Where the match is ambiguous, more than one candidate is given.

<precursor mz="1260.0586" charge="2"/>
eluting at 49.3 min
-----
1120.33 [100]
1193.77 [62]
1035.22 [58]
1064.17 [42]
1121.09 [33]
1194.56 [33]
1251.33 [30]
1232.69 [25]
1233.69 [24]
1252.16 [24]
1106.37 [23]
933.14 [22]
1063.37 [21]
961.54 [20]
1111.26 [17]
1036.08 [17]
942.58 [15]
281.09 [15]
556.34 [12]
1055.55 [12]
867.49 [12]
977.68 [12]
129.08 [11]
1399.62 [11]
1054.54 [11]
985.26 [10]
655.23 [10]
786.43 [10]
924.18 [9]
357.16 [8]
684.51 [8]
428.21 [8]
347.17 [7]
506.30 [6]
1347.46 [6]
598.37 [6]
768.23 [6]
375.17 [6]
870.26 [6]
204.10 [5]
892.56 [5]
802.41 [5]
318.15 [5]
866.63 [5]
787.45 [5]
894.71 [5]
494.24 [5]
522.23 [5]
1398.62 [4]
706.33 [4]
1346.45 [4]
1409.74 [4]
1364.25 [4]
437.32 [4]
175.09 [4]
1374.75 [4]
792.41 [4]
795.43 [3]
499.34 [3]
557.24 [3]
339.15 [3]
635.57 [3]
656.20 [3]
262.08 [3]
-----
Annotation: b20++ at 1120.33; b21++ at 1193.77; b18++ at 1035.22; precursor-H2O++ at 1251.33; y11 at 1232.69; y11 isotope at 1233.69; b16++ at 933.14; b17++ at 961.54; b8 at 942.58; y2 at 281.09; b5 at 556.34; b15++ at 867.49; y6 at 655.23; y7 at 786.43; b3 at 357.16; b6 at 684.51; b4 at 428.21; y5 at 598.37; y7-H2O at 768.23; y7 isotope at 787.45; b12 at 1374.75; b7-H2O at 795.43; b5 isotope at 557.24; b3-H2O at 339.15; y6 isotope at 656.20
Sequences that fit:
#1 KVEAKKEESEESEDDMGFGLFD: confident
Monoisotopic mass: 2518.1057 Da | Precursor mass error: -1.2 ppm | Backbone bonds with an ion: 13 of 21 | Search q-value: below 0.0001 | Observed mass: 2518.103 Da

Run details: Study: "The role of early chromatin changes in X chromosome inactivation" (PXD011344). Organism(s): Mus musculus. Sample conditions: strain: TX1072 female embryonic stem cell line or derived clone; material: embryonic stem cell nuclear extract; extract: anti-FLAG immunoprecipitation, on-bead digest. The sample was digested using trypsin. Mass spectrometer: Orbitrap Fusion. Fragmentation method: HCD. Fragments were measured at unit resolution, so match them within 0.5 m/z.